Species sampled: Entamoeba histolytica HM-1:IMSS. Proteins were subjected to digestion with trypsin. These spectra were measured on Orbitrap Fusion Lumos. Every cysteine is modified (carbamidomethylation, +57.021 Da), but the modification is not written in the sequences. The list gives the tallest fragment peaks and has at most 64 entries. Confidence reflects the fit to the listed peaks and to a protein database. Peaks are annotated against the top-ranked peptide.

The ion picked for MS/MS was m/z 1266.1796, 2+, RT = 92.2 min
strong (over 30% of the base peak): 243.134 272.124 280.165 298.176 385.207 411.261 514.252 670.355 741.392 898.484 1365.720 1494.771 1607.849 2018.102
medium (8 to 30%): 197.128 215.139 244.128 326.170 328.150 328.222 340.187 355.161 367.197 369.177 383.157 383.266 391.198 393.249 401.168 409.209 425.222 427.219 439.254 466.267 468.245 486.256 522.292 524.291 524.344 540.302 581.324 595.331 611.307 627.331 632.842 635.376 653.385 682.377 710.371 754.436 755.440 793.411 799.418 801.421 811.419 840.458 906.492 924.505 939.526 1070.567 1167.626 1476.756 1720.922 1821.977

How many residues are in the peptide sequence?
24 residues.

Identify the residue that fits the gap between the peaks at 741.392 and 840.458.
Peak-to-peak difference 99.066; matches valine (V), residue mass 99.068.

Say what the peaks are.
367.20 -> y3, 466.27 -> y4, 670.36 -> y6, 741.39 -> y7, 840.46 -> y8, 939.53 -> y9, 1070.57 -> y10, 1167.63 -> y11, 632.84 -> y12^2+, 1365.72 -> y13, 1494.77 -> y14, 1607.85 -> y15, 1720.92 -> y16, 1821.98 -> y17, 2018.10 -> y19, 272.12 -> b3, 385.21 -> b4, 514.25 -> b5, 611.31 -> b6, 710.37 -> b7, 811.42 -> b8, 924.51 -> b9, 1476.76 -> y14-H2O, 793.41 -> b8-H2O, 906.49 -> b9-H2O, 244.13 -> a3, 486.26 -> a5, 682.38 -> a7, 197.13 -> int. PV, 215.14 -> int. TI, 243.13 -> int. LE, 280.17 -> int. PVT-H2O, 298.18 -> int. PVT, 326.17 -> int. EPV, 328.15 -> int. ETP, 328.22 -> int. TII, 340.19 -> int. LEP, 411.26 -> int. PVTI, 425.22 -> int. PPMV, 427.22 -> int. EPVT, 439.25 -> int. VLEP, 524.29 -> int. PPMVV, 524.34 -> int. PVTII, 595.33 -> int. PPMVVA, 653.39 -> int. PVTIIE

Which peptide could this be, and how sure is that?
DGVLEPVTIIETPPMVVAGFVGYK, 99%